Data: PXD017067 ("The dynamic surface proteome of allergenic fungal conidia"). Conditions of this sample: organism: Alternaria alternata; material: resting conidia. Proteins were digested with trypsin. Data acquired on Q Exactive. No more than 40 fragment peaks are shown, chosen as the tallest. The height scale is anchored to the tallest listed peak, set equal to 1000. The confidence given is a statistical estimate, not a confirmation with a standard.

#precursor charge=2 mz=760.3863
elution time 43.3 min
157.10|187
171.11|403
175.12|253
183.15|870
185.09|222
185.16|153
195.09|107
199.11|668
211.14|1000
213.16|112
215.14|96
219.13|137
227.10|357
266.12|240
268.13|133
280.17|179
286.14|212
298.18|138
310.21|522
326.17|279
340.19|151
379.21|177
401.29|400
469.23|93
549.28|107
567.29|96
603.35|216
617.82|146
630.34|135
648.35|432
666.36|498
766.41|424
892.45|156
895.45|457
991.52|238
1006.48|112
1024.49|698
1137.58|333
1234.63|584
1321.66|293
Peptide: TPSPLEEYSDILR [0.99]
PTMs: none
Molecular formula: C67H106N16O24
Calculated monoisotopic mass: 1518.7566 Da
Precursor mass error: +1.0 ppm
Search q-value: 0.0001
Termini: one end was not made by the enzyme
Order not fixed by the main ion series: T1-P2, S9-D10
Marked peaks: {"175.12": "y1", "401.29": "y3", "603.35": "y5", "766.41": "y6", "895.45": "y7", "1024.49": "y8", "1137.58": "y9", "1234.63": "y10", "617.82": "y10++", "1321.66": "y11", "199.11": "b2", "286.14": "b3", "1006.48": "y8-H2O", "268.13": "b3-H2O", "171.11": "a2", "157.10": "int PS-CO", "183.15": "int PL-CO", "185.09": "int PS", "211.14": "int PL", "280.17": "int SPL-H2O", "298.18": "int SPL", "340.19": "int PLE", "469.23": "int PLEE"}